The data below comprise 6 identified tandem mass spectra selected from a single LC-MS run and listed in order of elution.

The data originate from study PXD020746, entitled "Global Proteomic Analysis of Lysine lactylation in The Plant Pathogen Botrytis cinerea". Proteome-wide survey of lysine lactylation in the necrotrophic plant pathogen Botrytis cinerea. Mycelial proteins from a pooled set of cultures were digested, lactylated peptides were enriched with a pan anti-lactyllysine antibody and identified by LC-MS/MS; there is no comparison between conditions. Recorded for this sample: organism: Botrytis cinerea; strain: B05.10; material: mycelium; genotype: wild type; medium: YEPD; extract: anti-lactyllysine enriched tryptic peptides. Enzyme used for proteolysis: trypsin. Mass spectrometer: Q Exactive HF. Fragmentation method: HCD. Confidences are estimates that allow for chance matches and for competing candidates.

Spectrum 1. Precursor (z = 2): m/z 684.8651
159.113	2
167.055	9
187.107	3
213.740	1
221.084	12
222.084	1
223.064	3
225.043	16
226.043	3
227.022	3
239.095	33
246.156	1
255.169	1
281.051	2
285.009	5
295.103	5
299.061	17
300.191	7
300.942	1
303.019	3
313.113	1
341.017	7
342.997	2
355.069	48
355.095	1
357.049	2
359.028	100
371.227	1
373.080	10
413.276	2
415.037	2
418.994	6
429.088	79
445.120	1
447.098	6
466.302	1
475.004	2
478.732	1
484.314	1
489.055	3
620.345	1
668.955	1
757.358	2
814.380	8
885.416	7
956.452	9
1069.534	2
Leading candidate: SVLLAAGSTDAHAR (90%)
Intensity explained: 10%
Neutral mass: 1367.716 Da
Termini: one end was not made by the enzyme
Stretches of unproven order: S1-V2, S8-H12, A13-R14
Ions assigned:
| m/z | ion |
|---|---|
| 159.113 | a2 |
| 187.107 | b2 |
| 246.156 | y2 |
| 300.191 | b3 |
| 413.276 | b4 |
| 466.302 | b5-H2O |
| 478.732 | y10++ |
| 484.314 | b5 |
| 757.358 | y7 |
| 814.380 | y8 |
| 885.416 | y9 |
| 956.452 | y10 |
| 1069.534 | y11 |

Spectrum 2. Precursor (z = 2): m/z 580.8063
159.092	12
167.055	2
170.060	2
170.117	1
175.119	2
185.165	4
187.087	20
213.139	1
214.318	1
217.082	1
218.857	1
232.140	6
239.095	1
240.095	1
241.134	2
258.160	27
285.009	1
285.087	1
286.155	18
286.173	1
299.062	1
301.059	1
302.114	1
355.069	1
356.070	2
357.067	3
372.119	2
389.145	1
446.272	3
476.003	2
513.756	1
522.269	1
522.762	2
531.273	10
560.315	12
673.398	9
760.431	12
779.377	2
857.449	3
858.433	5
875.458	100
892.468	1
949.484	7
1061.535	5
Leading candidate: VWDSINK(hib)GR (90%)
Intensity explained: 78%
Neutral mass: 1159.598 Da
Stretches of unproven order: none
Ions assigned:
| m/z | ion |
|---|---|
| 159.092 | imm W |
| 175.119 | y1 |
| 232.140 | y2 |
| 258.160 | a2 |
| 286.155 | b2 |
| 302.114 | internal WD |
| 389.145 | internal WDS |
| 446.272 | y3 |
| 522.269 | y8-H2O++ |
| 522.762 | y8-NH3++ |
| 531.273 | y8++ |
| 560.315 | y4 |
| 673.398 | y5 |
| 760.431 | y6 |
| 857.449 | y7-H2O |
| 858.433 | y7-NH3 |
| 875.458 | y7 |
| 1061.535 | y8 |

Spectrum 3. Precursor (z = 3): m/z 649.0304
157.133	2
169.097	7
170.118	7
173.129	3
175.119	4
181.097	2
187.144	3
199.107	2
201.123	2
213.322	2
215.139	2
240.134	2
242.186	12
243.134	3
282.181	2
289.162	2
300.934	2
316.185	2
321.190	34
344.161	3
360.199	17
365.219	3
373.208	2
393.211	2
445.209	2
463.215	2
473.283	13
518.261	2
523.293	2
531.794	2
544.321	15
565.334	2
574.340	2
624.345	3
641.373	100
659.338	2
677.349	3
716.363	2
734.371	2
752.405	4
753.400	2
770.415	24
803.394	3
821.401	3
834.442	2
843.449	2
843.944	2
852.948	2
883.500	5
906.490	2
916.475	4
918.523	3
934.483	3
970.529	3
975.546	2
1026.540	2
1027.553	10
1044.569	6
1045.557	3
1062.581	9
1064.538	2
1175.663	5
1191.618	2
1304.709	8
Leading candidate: IKPTYTK(hib)GSIEPAIANR (90%)
Intensity explained: 83%
Neutral mass: 1944.069 Da
Termini: one end was not made by the enzyme
Stretches of unproven order: I1-K2, P3-T4, Y5-K7
Ions assigned:
| m/z | ion |
|---|---|
| 169.097 | internal PA |
| 173.129 | internal SI-CO |
| 175.119 | y1 |
| 181.097 | internal PT-H2O |
| 199.107 | internal PT |
| 201.123 | internal SI |
| 215.139 | internal IE-CO |
| 242.186 | b2 |
| 243.134 | internal IE |
| 282.181 | internal PAI |
| 289.162 | y2 |
| 316.185 | internal TK(hib) |
| 321.190 | y6++ |
| 360.199 | y3 |
| 373.208 | internal TK(hib)G |
| 463.215 | internal PTYT |
| 473.283 | y4 |
| 531.794 | b9++ |
| 544.321 | y5 |
| 624.345 | y6-NH3 |
| 641.373 | y6 |
| 677.349 | internal PTYTK(hib) |
| 734.371 | internal PTYTK(hib)G |
| 752.405 | y7-H2O |
| 753.400 | y13++ |
| 770.415 | y7 |
| 843.449 | y15-H2O++ |
| 843.944 | y15-NH3++ |
| 883.500 | y8 |
| 918.523 | b7 |
| 970.529 | y9 |
| 975.546 | b8 |
| 1027.553 | y10 |
| 1044.569 | b9-H2O |
| 1045.557 | b9-NH3 |
| 1062.581 | b9 |
| 1175.663 | b10 |
| 1304.709 | b11 |

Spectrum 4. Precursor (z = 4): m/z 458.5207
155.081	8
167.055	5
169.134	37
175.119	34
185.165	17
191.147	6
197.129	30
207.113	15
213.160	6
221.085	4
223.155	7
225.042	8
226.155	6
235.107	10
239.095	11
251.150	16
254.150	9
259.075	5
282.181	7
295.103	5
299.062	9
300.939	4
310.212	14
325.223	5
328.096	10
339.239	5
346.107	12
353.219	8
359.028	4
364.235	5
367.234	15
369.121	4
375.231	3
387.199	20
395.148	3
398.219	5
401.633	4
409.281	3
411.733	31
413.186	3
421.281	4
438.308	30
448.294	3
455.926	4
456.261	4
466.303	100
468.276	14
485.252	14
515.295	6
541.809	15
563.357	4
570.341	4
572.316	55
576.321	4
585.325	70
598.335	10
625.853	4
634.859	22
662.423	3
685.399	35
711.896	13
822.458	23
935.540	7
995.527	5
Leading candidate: PVLVGPVSFLHLGKPDR (99%)
Intensity explained: 84%
Neutral mass: 1830.054 Da
Stretches of unproven order: P1-V2, P15-D16
Ions assigned:
| m/z | ion |
|---|---|
| 155.081 | internal GP |
| 169.134 | a2 |
| 175.119 | y1 |
| 185.165 | internal VL-CO |
| 197.129 | b2 |
| 207.113 | internal SF-CO |
| 213.160 | internal VL |
| 223.155 | internal LH-CO |
| 226.155 | internal KP |
| 235.107 | internal SF |
| 251.150 | internal LH |
| 254.150 | internal VGP |
| 310.212 | b3 |
| 353.219 | internal VGPV |
| 364.235 | internal LHL |
| 367.234 | internal LVGP |
| 387.199 | y3 |
| 398.219 | internal FLH |
| 409.281 | b4 |
| 411.733 | y7++ |
| 438.308 | a5 |
| 448.294 | b5-H2O |
| 455.926 | y12+++ |
| 456.261 | y12+++ 13C |
| 466.303 | b5 |
| 468.276 | y8++ |
| 485.252 | internal SFLH |
| 515.295 | y4 |
| 541.809 | y9++ |
| 563.357 | b6 |
| 572.316 | y5 |
| 576.321 | y10-H2O++ |
| 585.325 | y10++ |
| 625.853 | y11-H2O++ |
| 634.859 | y11++ |
| 662.423 | b7 |
| 685.399 | y6 |
| 711.896 | y13++ |
| 822.458 | y7 |
| 935.540 | y8 |

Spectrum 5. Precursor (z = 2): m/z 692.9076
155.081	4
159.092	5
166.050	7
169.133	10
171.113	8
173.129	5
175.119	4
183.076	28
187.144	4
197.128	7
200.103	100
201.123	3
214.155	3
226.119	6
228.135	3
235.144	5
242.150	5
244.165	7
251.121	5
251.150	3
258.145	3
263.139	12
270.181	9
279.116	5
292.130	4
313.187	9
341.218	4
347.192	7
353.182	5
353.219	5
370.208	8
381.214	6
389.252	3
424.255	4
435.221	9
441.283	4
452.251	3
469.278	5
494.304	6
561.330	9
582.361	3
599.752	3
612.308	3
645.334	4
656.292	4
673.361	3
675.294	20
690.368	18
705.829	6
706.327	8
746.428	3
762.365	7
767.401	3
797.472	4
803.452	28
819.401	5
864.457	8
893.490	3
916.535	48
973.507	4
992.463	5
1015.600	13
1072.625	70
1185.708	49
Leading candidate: AQIGVLLEK(hib)AEK (90%)
Intensity explained: 64%
Neutral mass: 1383.801 Da
Stretches of unproven order: A1-Q2, E8-K9, A10-K12
Ions assigned:
| m/z | ion |
|---|---|
| 171.113 | internal IG |
| 183.076 | b2-NH3 |
| 200.103 | b2 |
| 214.155 | internal QI-CO |
| 242.150 | internal QI |
| 258.145 | y2-H2O |
| 270.181 | internal IGV |
| 313.187 | b3 |
| 347.192 | y3 |
| 353.182 | b4-NH3 |
| 370.208 | b4 |
| 441.283 | a5 |
| 452.251 | b5-NH3 |
| 469.278 | b5 |
| 582.361 | b6 |
| 690.368 | y5 |
| 803.452 | y6 |
| 916.535 | y7 |
| 1015.600 | y8 |
| 1072.625 | y9 |
| 1185.708 | y10 |

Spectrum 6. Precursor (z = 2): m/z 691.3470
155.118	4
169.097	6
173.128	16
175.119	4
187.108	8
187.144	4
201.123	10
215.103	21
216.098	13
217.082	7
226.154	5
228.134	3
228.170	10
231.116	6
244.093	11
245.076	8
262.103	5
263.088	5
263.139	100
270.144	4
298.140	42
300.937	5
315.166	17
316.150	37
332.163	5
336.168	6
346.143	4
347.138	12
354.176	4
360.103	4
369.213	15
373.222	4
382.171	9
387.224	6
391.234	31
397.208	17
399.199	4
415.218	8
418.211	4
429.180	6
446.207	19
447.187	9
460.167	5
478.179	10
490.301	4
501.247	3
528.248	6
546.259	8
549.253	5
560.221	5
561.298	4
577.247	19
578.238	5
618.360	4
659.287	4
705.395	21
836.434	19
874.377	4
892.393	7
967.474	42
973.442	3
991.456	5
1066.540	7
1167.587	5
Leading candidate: VDTVMMSQVKPF (99%)
Intensity explained: 78%
Neutral mass: 1380.679 Da
Termini: one end was not made by the enzyme
Stretches of unproven order: V1-D2, P11-F12
Ions assigned:
| m/z | ion |
|---|---|
| 173.128 | internal TV-CO |
| 187.108 | a2 |
| 201.123 | internal TV |
| 215.103 | b2 |
| 216.098 | internal SQ |
| 217.082 | internal DT |
| 226.154 | internal KP |
| 228.134 | internal QV |
| 228.170 | internal VK |
| 231.116 | internal VM |
| 263.088 | internal MM |
| 263.139 | y2 |
| 298.140 | b3-H2O |
| 315.166 | internal SQV |
| 316.150 | b3 |
| 332.163 | internal TVM |
| 347.138 | internal MSQ |
| 373.222 | y3-H2O |
| 387.224 | a4 |
| 391.234 | y3 |
| 397.208 | b4-H2O |
| 415.218 | b4 |
| 446.207 | internal MSQV |
| 447.187 | internal DTVM |
| 478.179 | internal MMSQ |
| 490.301 | y4 |
| 528.248 | b5-H2O |
| 546.259 | b5 |
| 618.360 | y5 |
| 659.287 | b6-H2O |
| 705.395 | y6 |
| 836.434 | y7 |
| 874.377 | b8-H2O |
| 892.393 | b8 |
| 967.474 | y8 |
| 973.442 | b9-H2O |
| 991.456 | b9 |
| 1066.540 | y9 |
| 1167.587 | y10 |